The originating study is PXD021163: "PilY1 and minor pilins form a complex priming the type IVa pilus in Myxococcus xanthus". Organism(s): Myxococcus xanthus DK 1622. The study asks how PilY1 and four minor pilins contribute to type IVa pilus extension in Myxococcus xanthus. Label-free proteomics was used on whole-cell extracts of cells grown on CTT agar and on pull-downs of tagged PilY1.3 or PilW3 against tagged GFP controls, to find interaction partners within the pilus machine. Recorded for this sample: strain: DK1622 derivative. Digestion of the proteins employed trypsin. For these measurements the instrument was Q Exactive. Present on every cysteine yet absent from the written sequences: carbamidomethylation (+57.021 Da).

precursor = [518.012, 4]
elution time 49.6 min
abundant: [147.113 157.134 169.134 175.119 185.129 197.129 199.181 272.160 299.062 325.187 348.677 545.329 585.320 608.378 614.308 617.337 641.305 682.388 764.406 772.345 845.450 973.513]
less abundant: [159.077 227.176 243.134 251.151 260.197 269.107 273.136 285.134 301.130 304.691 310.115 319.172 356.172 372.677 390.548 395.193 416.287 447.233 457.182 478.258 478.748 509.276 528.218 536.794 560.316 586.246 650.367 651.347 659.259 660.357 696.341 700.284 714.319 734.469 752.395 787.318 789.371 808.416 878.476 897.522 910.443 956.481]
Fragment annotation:
147.113	y1 +K
260.197	y2 +L
416.287	y4 +GV
545.329	y5 +E
682.388	y6 +H
845.450	y7 +Y
973.513	y8 +Q
536.794	y9++ +V
585.320	y10++ +P
390.548	y10+++
185.129	b2 +LA
641.305	b6
772.345	b7 +M
956.481	y8-NH3
478.258	y8-H2O++
478.748	y8-NH3++
157.134	a2
310.115	internal-HGD
325.187	internal-QPV
356.172	internal-AFH
457.182	internal-FHGD
Peptide matches:
- LAFHGDMQPVQYHEGVLK [0.99]
Mods: none
Molecular formula: C94H141N25O26S
Theoretical neutral mass: 2068.0200 Da
Explained intensity: 36%
Bond coverage: 12 of 17
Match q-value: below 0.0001
Organism: Myxococcus xanthus
Precursor neutral mass: 2068.019 Da
Order not fixed by the main ion series: L1-A2, F3-D6, G15-V16
Another precursor seems to contribute: TGLFGIQGSR [z=2] - b2 159.077, y1 175.119, b3 272.160, y3 319.172, y4 447.233, y5 560.316, y6 617.337, y7 764.406